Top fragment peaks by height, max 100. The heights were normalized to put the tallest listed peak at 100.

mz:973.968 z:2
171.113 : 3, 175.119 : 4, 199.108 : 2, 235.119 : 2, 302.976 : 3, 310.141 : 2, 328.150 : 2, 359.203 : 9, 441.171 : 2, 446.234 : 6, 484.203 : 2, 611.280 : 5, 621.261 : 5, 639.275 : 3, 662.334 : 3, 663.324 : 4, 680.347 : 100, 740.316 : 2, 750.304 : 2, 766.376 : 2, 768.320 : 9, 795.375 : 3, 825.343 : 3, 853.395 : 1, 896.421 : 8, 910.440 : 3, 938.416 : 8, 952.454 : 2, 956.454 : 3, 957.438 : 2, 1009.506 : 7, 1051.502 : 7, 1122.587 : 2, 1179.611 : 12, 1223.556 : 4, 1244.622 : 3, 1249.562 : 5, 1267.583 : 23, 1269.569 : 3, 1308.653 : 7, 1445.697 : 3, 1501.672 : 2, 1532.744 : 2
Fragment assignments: y(1) = 175.119, y(3) = 359.203, y(4) = 446.234, y(6) = 680.347, y(7) = 795.375, y(8) = 896.421, y(9) = 1009.506, y(10) = 1122.587, y(11) = 1179.611, y(12) = 1308.653, y(13) = 1445.697, y(14) = 1532.744, b(2) = 199.108, b(3) = 328.150, b(6) = 639.275, b(7) = 768.320, b(8) = 825.343, b(9) = 938.416, b(10) = 1051.502, b(12) = 1267.583, y(6)-H2O = 662.334, y(6)-NH3 = 663.324, b(3)-H2O = 310.141, b(5)-H2O = 484.203, b(6)-H2O = 621.261, b(7)-H2O = 750.304, b(12)-H2O = 1249.562, a(2) = 171.113, a(6) = 611.280, a(7) = 740.316, internal PH = 235.119, internal ESSH = 441.171
Sequences that fit:
1. TPESSHEGLITDPHSPSR (very strong, 99%)
Calculated monoisotopic mass: 1945.9130 Da; Explained intensity: 91%; From protein: Endothelin-converting enzyme 1 (ECE1, P42892); Taxon: Homo sapiens; Measured neutral mass: 1945.921 Da

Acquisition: Taxon: Homo sapiens. Experimental condition: material: cell line; strain: OVCAR5. Proteins were subjected to digestion with trypsin. Fragmentation technique: HCD.